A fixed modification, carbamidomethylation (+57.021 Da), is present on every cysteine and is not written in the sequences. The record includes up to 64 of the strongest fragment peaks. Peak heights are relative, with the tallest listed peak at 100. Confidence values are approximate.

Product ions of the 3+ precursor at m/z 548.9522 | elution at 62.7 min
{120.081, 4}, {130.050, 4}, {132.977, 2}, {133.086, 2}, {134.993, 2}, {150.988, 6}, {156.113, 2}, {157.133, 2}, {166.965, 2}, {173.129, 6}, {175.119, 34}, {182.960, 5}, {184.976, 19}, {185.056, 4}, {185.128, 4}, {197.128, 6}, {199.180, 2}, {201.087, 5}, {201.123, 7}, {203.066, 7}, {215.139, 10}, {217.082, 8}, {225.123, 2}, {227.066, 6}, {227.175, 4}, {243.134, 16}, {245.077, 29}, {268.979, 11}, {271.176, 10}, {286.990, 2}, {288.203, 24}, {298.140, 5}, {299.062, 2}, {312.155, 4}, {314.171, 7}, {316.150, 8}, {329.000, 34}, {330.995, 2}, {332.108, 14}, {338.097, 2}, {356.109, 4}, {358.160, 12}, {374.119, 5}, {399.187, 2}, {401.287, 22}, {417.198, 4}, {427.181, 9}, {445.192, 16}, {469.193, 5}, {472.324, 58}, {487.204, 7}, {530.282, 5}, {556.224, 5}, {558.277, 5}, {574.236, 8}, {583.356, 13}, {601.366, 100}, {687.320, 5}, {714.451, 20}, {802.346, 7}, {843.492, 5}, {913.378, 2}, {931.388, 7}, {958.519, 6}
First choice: LSDELEDEIEALIR - almost certain, 99%
PTMs: none
Explained intensity: 80%
Bonds covered: 12 of 13
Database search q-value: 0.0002
Protein: Phosphoglucosamine mutase (glmM, C7G9K4)
Location: 120-133
Observed mass: 1643.835 Da
Order not fixed by the main ion series: L1-S2
Peak identities: 157.133 internal AL-CO, 173.129 a2, 175.119 y1, 185.056 internal SD-H2O, 185.128 internal AL, 199.180 internal LI-CO, 201.087 internal EA, 201.123 b2, 203.066 internal SD, 215.139 internal EL-CO, 217.082 internal DE-CO, 225.123 internal EL-H2O, 227.066 internal DE-H2O, 227.175 internal LI, 243.134 internal EL, 245.077 internal DE, 271.176 y2-NH3, 288.203 y2, 298.140 b3-H2O, 314.171 internal IEA, 316.150 b3, 332.108 internal SDE, 356.109 internal EDE-H2O, 358.160 internal DEL, 374.119 internal EDE, 401.287 y3, 417.198 a4, 427.181 b4-H2O, 445.192 b4, 472.324 y4, 487.204 internal DELE, 530.282 a5, 558.277 b5, 583.356 y5-H2O, 601.366 y5, 687.320 b6, 714.451 y6, 802.346 b7, 843.492 y7, 913.378 b8-H2O, 931.388 b8, 958.519 y8

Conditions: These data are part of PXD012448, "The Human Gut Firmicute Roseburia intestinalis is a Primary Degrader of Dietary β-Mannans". The sample under study is from Roseburia intestinalis L1-82. Enzyme used for proteolysis: trypsin. Fragmentation by HCD; spectra measured on Q Exactive.